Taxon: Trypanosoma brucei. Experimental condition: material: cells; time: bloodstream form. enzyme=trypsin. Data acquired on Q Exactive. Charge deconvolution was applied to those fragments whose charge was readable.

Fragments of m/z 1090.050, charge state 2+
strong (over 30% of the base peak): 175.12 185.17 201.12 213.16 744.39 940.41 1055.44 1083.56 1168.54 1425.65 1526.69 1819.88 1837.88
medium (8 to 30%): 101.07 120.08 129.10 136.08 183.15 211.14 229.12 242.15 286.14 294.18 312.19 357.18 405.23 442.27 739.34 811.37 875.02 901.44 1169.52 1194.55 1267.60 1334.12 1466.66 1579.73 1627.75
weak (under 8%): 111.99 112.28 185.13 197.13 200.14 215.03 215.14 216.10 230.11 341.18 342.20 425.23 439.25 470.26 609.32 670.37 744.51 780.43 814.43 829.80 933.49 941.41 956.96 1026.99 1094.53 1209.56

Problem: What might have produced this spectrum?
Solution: {"VLEPLTTGTVLDEYQDMVR": "99%"}

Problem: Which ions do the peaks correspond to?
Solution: imm Q at 101.07, imm Y at 136.08, y1 at 175.12, internal PL-CO at 183.15, a2 at 185.17, internal TV at 201.12, internal PL at 211.14, b2 at 213.16, internal LD at 229.12, internal PLT-H2O at 294.18, internal PLT at 312.19, b3 at 342.20, y3 at 405.23, b4 at 439.25, internal PLTTG at 470.26, y6 at 811.37, y7 at 940.41, y8 at 1055.44, y9 at 1168.54, y10 at 1267.60, y12 at 1425.65, y13 at 1526.69, y14 at 1627.75, y16-H2O at 1819.88, y16 at 1837.88